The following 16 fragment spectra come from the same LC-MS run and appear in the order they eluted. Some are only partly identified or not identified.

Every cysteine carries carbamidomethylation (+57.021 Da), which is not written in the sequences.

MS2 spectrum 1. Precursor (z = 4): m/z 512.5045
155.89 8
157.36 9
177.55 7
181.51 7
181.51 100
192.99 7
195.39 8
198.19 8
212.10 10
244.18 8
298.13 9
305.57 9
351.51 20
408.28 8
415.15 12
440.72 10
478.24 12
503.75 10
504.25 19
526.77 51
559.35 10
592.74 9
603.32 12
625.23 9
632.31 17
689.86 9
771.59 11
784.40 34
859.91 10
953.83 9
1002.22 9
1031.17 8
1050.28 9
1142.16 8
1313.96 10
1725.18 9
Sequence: SRPPTASSPNPGTGHVNAGSR
Match confidence: 0.90
Monoisotopic mass: 2045.9991 Da
Intensity explained: 34%
Bonds covered: 5 of 20
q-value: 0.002
Taxon: Chlamydomonas reinhardtii
Peak assignments: 351.51 [y11^3+], 440.72 [y9-18^2+], 478.24 [y10^2+], 504.25 [y5], 526.77 [y11^2+], 603.32 [y6], 632.31 [y13^2+], 784.40 [b8]

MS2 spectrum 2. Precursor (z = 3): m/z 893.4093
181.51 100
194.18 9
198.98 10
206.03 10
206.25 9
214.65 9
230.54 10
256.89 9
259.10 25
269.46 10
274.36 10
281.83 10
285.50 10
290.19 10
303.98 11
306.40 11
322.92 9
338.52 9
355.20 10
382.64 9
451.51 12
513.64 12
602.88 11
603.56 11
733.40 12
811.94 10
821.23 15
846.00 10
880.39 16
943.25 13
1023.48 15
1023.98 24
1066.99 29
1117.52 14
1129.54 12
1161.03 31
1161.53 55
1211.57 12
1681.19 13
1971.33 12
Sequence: SGNVSTSSEQAGSHAM[Oxidation]GQVNPNAYLR
Match confidence: 0.60
Peak assignments: 259.10 [b3], 733.40 [y6], 1023.48 [y19^2+], 1023.98 [y19^2+ isotope], 1066.99 [y20^2+], 1117.52 [y21^2+], 1161.03 [y22^2+], 1161.53 [y22^2+ isotope]

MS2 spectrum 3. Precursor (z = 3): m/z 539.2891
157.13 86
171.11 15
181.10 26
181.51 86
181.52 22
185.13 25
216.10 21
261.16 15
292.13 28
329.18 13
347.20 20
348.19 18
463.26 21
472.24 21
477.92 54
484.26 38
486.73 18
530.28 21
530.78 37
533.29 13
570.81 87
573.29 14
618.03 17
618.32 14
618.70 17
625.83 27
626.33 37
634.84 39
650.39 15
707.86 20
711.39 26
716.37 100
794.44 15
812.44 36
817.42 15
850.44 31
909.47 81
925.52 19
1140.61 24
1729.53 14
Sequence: ALYQSQLTNIHTAR
Match confidence: 0.99
Monoisotopic mass: 1614.8478 Da
Intensity explained: 61%
Bonds covered: 8 of 13
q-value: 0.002
Taxon: Chlamydomonas reinhardtii
Peak assignments: 157.13 [a2], 185.13 [b2], 216.10 [internal-QS], 292.13 [internal-YQ], 329.18 [internal-SQL], 347.20 [y3], 348.19 [b3], 463.26 [y8^2+], 477.92 [y12^3+], 484.26 [y4], 533.29 [p-18^3+], 570.81 [y10^2+], 625.83 [y11-18^2+], 626.33 [b11-18^2+], 634.84 [y11^2+], 707.86 [y12-17^2+], 711.39 [y6], 716.37 [y12^2+], 812.44 [y7], 925.52 [y8], 1140.61 [y10]

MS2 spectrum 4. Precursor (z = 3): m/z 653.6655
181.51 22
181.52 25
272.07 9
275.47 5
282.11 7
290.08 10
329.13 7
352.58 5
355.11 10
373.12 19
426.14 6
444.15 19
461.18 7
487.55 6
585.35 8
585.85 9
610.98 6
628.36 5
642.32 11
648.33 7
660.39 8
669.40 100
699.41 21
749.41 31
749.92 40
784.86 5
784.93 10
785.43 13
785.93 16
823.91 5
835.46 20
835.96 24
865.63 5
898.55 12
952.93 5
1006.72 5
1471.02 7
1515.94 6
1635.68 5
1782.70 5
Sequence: ECTACPAGTIAKPAALTAR
Match confidence: 0.90
Monoisotopic mass: 1957.9714 Da
Intensity explained: 68%
Bonds covered: 7 of 18
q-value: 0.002
Peak assignments: 272.07 [b2-18], 290.08 [b2], 329.13 [internal-ACP], 373.12 [b3-18], 444.15 [b4-18], 585.35 [y12^2+], 585.85 [y12^2+ isotope], 660.39 [y14-18^2+], 669.40 [y14^2+], 699.41 [y7], 749.41 [y15^2+], 749.92 [y15^2+ isotope], 784.93 [y16^2+], 785.43 [y16^2+ isotope], 785.93 [y16^2+ 2nd isotope], 835.46 [y17^2+], 835.96 [y17^2+ isotope], 898.55 [y9]

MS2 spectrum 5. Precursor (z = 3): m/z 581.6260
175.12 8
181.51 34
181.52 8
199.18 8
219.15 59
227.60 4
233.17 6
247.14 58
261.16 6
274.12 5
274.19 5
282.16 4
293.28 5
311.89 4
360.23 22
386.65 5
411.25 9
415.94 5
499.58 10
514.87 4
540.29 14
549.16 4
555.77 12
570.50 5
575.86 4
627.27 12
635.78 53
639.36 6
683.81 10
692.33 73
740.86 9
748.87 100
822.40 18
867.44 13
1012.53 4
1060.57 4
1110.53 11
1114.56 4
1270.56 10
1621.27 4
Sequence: VFILCNENNVEHVR
Match confidence: 0.99
Monoisotopic mass: 1741.8570 Da
Intensity explained: 81%
Bonds covered: 11 of 13
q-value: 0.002
Taxon: Chlamydomonas reinhardtii
Peak assignments: 175.12 [y1], 219.15 [a2], 233.17 [internal-FI-28], 247.14 [b2], 261.16 [internal-FI], 274.12 [internal-LC], 274.19 [y2], 360.23 [b3], 411.25 [y3], 499.58 [y12^3+], 540.29 [y4], 555.77 [y9^2+], 627.27 [y10-17^2+], 635.78 [y10^2+], 639.36 [y5], 683.81 [y11-17^2+], 692.33 [y11^2+], 748.87 [y12^2+], 822.40 [y13^2+], 867.44 [y7], 1110.53 [y9], 1270.56 [y10]

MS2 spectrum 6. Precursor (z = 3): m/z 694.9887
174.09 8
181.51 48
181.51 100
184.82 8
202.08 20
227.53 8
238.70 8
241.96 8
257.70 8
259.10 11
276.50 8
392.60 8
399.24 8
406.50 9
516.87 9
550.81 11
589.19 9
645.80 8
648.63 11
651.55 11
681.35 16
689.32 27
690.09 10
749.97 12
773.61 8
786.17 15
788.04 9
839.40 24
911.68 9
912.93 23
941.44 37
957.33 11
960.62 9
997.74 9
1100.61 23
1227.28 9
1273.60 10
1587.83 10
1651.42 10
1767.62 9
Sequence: NSGFDSNTCPAVLTHSTFK
Match confidence: 0.90
Monoisotopic mass: 2081.9477 Da
Intensity explained: 33%
Bonds covered: 5 of 18
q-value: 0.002
Taxon: Chlamydomonas reinhardtii
Peak assignments: 174.09 [a2], 202.08 [b2], 259.10 [b3], 550.81 [y10^2+], 681.35 [y12^2+], 689.32 [p-17^3+], 839.40 [y15^2+], 912.93 [y16^2+], 941.44 [y17^2+], 1100.61 [y10]

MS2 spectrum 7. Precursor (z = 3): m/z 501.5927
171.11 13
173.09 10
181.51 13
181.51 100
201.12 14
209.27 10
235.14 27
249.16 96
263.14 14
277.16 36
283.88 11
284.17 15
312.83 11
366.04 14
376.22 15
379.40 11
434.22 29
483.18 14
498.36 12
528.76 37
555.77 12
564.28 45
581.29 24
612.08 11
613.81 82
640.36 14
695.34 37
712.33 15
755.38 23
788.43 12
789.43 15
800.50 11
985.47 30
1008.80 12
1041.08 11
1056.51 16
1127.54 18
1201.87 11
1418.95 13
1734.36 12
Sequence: IYVAATEDGWLHK
Match confidence: 0.99
Monoisotopic mass: 1501.7565 Da
Intensity explained: 57%
Bonds covered: 8 of 12
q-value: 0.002
Taxon: Chlamydomonas reinhardtii
Peak assignments: 171.11 [internal-VA], 173.09 [internal-AT], 235.14 [internal-YV-28], 249.16 [a2], 263.14 [internal-YV], 277.16 [b2], 284.17 [y2], 376.22 [b3], 528.76 [y9^2+], 564.28 [y10^2+], 613.81 [y11^2+], 640.36 [y5], 695.34 [y12^2+], 755.38 [y6], 985.47 [y8], 1056.51 [y9], 1127.54 [y10]

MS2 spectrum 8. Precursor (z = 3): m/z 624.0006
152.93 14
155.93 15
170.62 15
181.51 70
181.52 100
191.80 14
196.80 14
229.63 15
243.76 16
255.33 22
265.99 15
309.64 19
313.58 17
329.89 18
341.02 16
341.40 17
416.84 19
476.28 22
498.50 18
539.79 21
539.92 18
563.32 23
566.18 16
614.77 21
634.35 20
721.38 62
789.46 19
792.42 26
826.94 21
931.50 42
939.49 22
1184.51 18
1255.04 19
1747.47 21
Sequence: VPPPAWSPVFASASVTTR
Match confidence: 0.90
Monoisotopic mass: 1868.9785 Da
Intensity explained: 26%
Bonds covered: 6 of 17
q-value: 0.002
Taxon: Chlamydomonas reinhardtii
Peak assignments: 476.28 [y4], 563.32 [y5], 634.35 [y6], 721.38 [y7], 792.42 [y8], 931.50 [b9], 939.49 [y9]

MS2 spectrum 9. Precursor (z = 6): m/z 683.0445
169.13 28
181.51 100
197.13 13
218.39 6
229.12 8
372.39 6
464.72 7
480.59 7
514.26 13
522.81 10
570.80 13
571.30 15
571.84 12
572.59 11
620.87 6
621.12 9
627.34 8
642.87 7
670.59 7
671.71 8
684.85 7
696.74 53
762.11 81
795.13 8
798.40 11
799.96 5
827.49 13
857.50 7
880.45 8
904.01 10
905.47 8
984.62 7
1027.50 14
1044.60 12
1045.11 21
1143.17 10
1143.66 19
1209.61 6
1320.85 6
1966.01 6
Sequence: VTVHSTSSVEILDASSPVPVPAIGPGRKPPLLVMDLATNK
Match confidence: 0.60
Peak assignments: 169.13 [internal-PV-28], 197.13 [internal-PV], 229.12 [internal-VE], 514.26 [b10^2+], 570.80 [b11^2+], 571.30 [b11^2+ isotope], 627.34 [b12^2+], 684.85 [b13^2+], 696.74 [y20^3+], 762.11 [y22^3+], 795.13 [y23^3+], 798.40 [b16-18^2+], 827.49 [y24^3+], 880.45 [b9-18], 904.01 [y17^2+], 905.47 [b18^2+], 1027.50 [b10], 1044.60 [y20^2+], 1045.11 [y20^2+ isotope]

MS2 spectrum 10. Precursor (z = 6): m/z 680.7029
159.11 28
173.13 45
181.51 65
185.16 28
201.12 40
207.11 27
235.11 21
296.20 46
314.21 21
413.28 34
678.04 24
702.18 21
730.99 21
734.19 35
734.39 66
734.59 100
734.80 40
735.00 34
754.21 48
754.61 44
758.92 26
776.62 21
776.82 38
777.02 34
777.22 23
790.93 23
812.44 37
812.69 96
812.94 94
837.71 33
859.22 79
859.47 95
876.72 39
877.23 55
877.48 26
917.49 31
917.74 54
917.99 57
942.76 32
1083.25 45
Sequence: ISLVYASVSESDIILKDKLDALAAAHPAQLSVHYVVDK
Match confidence: 0.60
Peak assignments: 173.13 [a2], 201.12 [b2], 296.20 [b3-18], 314.21 [b3], 413.28 [b4], 859.47 [y7], 917.49 [b17^2+], 917.99 [b17^2+ isotope]

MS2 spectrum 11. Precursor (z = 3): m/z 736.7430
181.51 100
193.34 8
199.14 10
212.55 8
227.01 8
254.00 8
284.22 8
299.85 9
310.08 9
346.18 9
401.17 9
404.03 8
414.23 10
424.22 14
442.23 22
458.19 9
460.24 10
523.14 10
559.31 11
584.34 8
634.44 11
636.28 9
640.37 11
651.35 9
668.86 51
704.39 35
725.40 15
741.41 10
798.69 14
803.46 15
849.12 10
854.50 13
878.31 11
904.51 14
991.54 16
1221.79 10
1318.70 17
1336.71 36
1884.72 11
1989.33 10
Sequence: SATSIVVTLPFTSTVNGATLTK
Match confidence: 0.90
Monoisotopic mass: 2207.2049 Da
Intensity explained: 48%
Bonds covered: 8 of 21
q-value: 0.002
Peak assignments: 199.14 [internal-VV], 346.18 [internal-PFT], 442.23 [b5-18], 460.24 [b5], 559.31 [b6], 640.37 [b7-18], 668.86 [y13^2+], 704.39 [y7], 725.40 [y14^2+], 741.41 [b8-18], 803.46 [y8], 854.50 [b9-18], 904.51 [y9], 991.54 [y10], 1318.70 [y13-18], 1336.71 [y13]

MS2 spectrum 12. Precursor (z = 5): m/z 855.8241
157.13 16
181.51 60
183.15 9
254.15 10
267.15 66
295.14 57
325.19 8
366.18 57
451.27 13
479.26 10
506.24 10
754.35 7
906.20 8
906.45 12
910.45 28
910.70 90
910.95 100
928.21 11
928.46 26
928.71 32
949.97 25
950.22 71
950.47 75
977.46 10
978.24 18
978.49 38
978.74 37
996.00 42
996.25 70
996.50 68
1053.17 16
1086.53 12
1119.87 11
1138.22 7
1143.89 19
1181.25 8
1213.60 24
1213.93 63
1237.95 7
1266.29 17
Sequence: FFAISAPLATVFDNTGKDTVVQFSVKHEQDLDCGGGYIK
Match confidence: 0.60
Peak assignments: 267.15 [a2], 295.14 [b2], 366.18 [b3], 451.27 [a4], 479.26 [b4], 754.35 [y7], 1053.17 [y28^3+], 1119.87 [y30^3+], 1181.25 [y32^3+], 1213.60 [y33^3+], 1213.93 [y33^3+ isotope], 1266.29 [y35^3+]

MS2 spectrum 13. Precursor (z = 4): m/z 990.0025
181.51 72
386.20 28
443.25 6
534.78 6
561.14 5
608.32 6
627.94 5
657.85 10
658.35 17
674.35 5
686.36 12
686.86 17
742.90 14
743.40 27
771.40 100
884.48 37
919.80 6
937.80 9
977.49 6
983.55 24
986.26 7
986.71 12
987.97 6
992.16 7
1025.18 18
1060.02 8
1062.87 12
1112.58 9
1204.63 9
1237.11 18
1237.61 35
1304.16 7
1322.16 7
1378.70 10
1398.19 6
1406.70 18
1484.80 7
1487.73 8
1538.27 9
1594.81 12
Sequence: NPGRLPQTFGFVGLPSGLHFTPNDGFGYVLPGEALER
Match confidence: 0.90
Monoisotopic mass: 3956.0010 Da
Intensity explained: 65%
Bonds covered: 13 of 36
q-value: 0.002
Taxon: Chlamydomonas reinhardtii
Peak assignments: 386.20 [y7^2+], 534.78 [b10^2+], 608.32 [b11^2+], 657.85 [b12^2+], 674.35 [y6], 686.36 [b13^2+], 686.86 [b13^2+ isotope], 742.90 [b14^2+], 771.40 [y7], 884.48 [y8], 937.80 [b27^3+], 983.55 [y9], 992.16 [b28^3+], 1025.18 [b29^3+], 1060.02 [y19^2+], 1062.87 [b30^3+], 1112.58 [b21^2+], 1237.11 [y23^2+], 1237.61 [y23^2+ isotope], 1304.16 [b25^2+], 1322.16 [y25^2+], 1484.80 [b14], 1487.73 [b28^2+], 1538.27 [y29-18^2+]

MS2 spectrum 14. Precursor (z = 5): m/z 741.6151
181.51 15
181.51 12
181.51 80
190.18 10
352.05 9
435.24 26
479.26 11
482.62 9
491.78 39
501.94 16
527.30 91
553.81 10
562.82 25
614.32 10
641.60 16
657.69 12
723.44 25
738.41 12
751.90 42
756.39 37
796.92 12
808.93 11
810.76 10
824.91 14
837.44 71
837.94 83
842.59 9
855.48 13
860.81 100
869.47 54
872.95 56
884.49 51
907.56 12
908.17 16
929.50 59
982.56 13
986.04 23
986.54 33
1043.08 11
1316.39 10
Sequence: VGSEAAVAALLAAPGLQTLLLAGNPM[Oxidation]VATTRPGAVASTK
Match confidence: 0.90
Monoisotopic mass: 3703.0342 Da
Intensity explained: 57%
Bonds covered: 12 of 38
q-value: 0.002
Taxon: Chlamydomonas reinhardtii
Peak assignments: 614.32 [b7], 657.69 [y20^3+], 751.90 [y15^2+], 756.39 [b9], 808.93 [y16^2+], 837.44 [y17^2+], 837.94 [y17^2+ isotope], 860.81 [y26^3+], 869.47 [b10], 872.95 [y18^2+], 884.49 [y27^3+], 908.17 [y28^3+], 929.50 [y19^2+], 982.56 [b11], 986.04 [y20^2+], 986.54 [y20^2+ isotope]

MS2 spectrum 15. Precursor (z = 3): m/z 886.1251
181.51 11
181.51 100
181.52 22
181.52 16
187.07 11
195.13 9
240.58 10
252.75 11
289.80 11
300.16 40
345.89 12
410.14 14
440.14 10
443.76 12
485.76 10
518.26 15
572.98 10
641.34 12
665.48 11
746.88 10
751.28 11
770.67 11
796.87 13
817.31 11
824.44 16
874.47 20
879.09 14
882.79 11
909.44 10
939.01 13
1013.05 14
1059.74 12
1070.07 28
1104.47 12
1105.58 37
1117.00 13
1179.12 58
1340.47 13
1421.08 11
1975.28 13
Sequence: DAIFADFNSLSVVFQKPAAAFIER
Match confidence: 0.90
Monoisotopic mass: 2655.3697 Da
Intensity explained: 32%
Bonds covered: 6 of 23
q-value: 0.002
Peak assignments: 187.07 [b2], 300.16 [b3], 518.26 [b5], 874.47 [y8], 939.01 [y17^2+], 1070.07 [y19^2+], 1105.58 [y20^2+], 1179.12 [y21^2+]

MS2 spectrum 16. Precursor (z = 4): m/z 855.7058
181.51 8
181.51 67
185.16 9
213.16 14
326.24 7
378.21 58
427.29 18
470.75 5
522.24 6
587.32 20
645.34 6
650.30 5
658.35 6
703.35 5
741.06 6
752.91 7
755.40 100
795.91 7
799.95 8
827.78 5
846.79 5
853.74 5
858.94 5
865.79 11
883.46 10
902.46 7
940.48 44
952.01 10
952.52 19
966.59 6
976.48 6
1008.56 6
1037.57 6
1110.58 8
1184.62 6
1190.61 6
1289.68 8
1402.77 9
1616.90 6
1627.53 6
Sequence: LVITPLTDICYITLSQALGM[Oxidation]FLGGAPAGPAGTGK
Match confidence: 0.90
Monoisotopic mass: 3418.7880 Da
Intensity explained: 59%
Bonds covered: 13 of 33
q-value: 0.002
Taxon: Chlamydomonas reinhardtii
Peak assignments: 185.16 [a2], 213.16 [b2], 326.24 [b3], 378.21 [y9^2+], 427.29 [b4], 470.75 [y12^2+], 587.32 [y7], 658.35 [y8], 755.40 [y9], 858.94 [y19^2+], 883.46 [y11], 902.46 [y20^2+], 940.48 [y12], 966.59 [b9], 1289.68 [b11], 1402.77 [b12], 1616.90 [b14]

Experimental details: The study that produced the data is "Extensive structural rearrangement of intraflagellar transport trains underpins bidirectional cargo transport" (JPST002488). Material from Chlamydomonas reinhardtii was analysed. The study determines the structure of retrograde intraflagellar transport trains in Chlamydomonas cilia using cryo-electron tomography and in situ cross-linking mass spectrometry. Cilia from a temperature-sensitive dynein-2 mutant, shifted to the restrictive temperature to enrich retrograde trains, were cross-linked with DSSO during deciliation. Size-exclusion fractions of the digest were analysed by LC-MS in two independent preparations. Sample conditions: strain: CC-4422 (dhc1b-3, mt+); genotype: dhc1b-3 temperature-sensitive dynein-2 heavy chain mutant; material: cilia; treatment: 34 °C for 10 hours, in situ DSSO cross-linking; medium: Tris-acetate-phosphate (TAP); extract: DSSO cross-linked peptides, size exclusion chromatography fraction; fraction: SEC A2. Proteins were cut into peptides with trypsin. Measured on Orbitrap Eclipse.